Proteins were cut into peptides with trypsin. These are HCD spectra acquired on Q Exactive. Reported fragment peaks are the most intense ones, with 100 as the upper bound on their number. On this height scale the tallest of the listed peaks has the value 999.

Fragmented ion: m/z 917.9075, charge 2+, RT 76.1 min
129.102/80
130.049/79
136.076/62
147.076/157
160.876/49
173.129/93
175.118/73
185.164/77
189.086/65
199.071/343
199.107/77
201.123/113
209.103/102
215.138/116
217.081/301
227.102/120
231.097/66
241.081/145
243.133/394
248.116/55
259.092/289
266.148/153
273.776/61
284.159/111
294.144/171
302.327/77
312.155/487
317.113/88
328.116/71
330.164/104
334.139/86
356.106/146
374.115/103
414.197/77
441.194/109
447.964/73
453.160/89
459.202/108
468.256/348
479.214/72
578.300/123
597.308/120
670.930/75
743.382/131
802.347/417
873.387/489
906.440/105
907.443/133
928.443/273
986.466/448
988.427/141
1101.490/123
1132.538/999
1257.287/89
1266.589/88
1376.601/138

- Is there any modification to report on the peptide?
  No, nothing to report.

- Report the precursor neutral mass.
  Using (m/z − 1.00728) × 2, the mass is 1833.800 Da.

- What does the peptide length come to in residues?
  Length: 15 residues.

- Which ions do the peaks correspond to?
  130.049 -> y1-NH3; 136.076 -> immonium Y; 147.076 -> y1; 173.129 -> int SI-CO; 189.086 -> a2; 199.071 -> b2-H2O; 199.107 -> int PE-CO; 201.123 -> int SI; 209.103 -> int HA; 217.081 -> b2; 227.102 -> int PE; 231.097 -> int EE-CO; 241.081 -> int EE-H2O; 243.133 -> y2-NH3; 259.092 -> int EE; 312.155 -> b3-H2O; 330.164 -> b3; 356.106 -> int EED-H2O; 374.115 -> int EED; 441.194 -> b4-H2O; 459.202 -> b4; 468.256 -> y4; 743.382 -> y6; 802.347 -> int PEYFQH; 906.440 -> y7; 1132.538 -> y9; 1376.601 -> y11

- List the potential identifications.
  ESIEEDPEYFQHALQ
Assignment confidence: 99%

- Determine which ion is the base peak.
  m/z 1132.538 is due to y9, that is, the last 9 residues (PEYFQHALQ), charge 1+.

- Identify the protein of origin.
  Monothiol glutaredoxin-4 (GRX4, P32642), residues 230 to 244.